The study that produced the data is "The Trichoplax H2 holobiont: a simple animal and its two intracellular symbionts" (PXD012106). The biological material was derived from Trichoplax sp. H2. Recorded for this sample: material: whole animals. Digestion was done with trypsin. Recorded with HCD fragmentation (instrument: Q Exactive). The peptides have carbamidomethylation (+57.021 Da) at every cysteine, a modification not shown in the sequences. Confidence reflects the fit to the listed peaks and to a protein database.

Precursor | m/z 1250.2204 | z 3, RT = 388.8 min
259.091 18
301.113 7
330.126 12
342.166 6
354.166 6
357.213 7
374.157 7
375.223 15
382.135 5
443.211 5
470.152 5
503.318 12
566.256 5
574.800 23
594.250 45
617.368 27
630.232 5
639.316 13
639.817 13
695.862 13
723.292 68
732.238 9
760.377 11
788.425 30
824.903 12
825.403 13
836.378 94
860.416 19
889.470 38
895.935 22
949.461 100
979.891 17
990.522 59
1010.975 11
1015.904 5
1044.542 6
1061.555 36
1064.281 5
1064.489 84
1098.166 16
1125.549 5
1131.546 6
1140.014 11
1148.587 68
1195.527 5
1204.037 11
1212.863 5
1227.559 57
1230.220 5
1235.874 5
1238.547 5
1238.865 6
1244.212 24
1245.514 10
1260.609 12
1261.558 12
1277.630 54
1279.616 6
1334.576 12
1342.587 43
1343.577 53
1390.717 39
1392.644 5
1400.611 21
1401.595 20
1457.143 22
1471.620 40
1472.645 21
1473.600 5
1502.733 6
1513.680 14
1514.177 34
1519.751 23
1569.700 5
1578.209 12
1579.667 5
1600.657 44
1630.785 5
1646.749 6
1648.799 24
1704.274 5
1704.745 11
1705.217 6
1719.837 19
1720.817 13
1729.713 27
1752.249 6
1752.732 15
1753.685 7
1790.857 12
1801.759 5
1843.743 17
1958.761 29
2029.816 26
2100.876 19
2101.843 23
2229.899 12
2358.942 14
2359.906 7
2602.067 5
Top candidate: (+42.01)-AEVDHELLDYDEEENDAAEELESATTGNNKEVK 99%
Modifications: acetylation on the N-terminus | Molecular formula: C155H238N40O68 | Share of listed intensity explained: 84% | Bonds covered: 29 of 32 | Precursor neutral mass: 3747.639 Da | Order not fixed by the main ion series: A1-V3, G27-N28
Labelled peaks:
b8+ 949.461
b7+ 836.378
b9+ 1064.489
b6+ 723.292
y11+ 1148.587
y9+ 990.522
b10+ 1227.559
y12+ 1277.630
b5+ 594.250
b13+ 1600.657
b11+ 1342.587
b12+ 1471.620
y13+ 1390.717
y8+ 889.470
y10+ 1061.555
y27++ 13C 1514.177
y7+ 788.425
b16+ 1958.761
b14+ 1729.713
y5+ 617.368
b17+ 2029.816
parent-H2O+++ 1244.212
y15+ 1648.799
y14+ 1519.751
y11++ 574.800
y26++ 1457.143
y17++ 895.935
y25++ 1400.611
b18+ 2100.876
y16++ 860.416
y16+ 1719.837
internal-EE 259.091
b16++ 979.891
b15+ 1843.743
y3+ 375.223
b20+ 2358.942
y27++ 1513.680
y15++ 13C 825.403
y12++ 13C 639.817
y12++ 639.316
y13++ 695.862
b19+ 2229.899
y28++ 1578.209
y24-NH3++ 1334.576
y15++ 824.903
y23++ 1261.558
y17+ 1790.857
y12-NH3+ 1260.609
internal-AEE 330.126
y4+ 503.318
y22++ 1204.037
y14++ 760.377
internal-NDA 301.113
y3-H2O+ 357.213
b31++ 1752.249
y14-NH3+ 1502.733
b3+ 342.166
y11-NH3+ 1131.546
y10-NH3+ 1044.542
y29++ 1646.749
y22-NH3++ 1195.527
y28-NH3++ 1569.700
a5+ 566.256
y15-H2O+ 1630.785
internal-AEEL 443.211
b32++ 1801.759
y30++ 1704.274
internal-DHE 382.135